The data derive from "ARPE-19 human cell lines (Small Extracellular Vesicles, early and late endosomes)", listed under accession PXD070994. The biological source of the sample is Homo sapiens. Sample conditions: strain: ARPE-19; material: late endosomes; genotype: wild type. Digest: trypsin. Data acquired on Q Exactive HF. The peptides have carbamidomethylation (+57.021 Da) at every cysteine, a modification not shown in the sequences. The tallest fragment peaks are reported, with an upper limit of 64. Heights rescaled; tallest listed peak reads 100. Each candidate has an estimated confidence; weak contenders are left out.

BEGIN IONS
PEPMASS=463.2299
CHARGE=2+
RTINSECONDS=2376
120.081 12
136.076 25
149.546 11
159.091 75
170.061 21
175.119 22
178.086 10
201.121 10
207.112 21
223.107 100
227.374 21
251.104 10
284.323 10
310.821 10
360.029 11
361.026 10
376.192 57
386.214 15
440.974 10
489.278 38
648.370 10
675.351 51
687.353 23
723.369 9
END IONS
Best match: SYWLGSGR
Assignment confidence: confident, 98%
Other contenders: nothing close
PTMs: none; Formula: C42H60N12O12; Intensity explained: 64%; Protein: ATP-binding cassette sub-family A member 2 (ABCA2, Q9BZC7); Protein's organism: Homo sapiens; Neutral mass: 924.445 Da
Peak assignments:
175.119,y1
376.192,y4
489.278,y5
675.351,y6
251.104,b2
223.107,a2
136.076,immonium Y
159.091,immonium W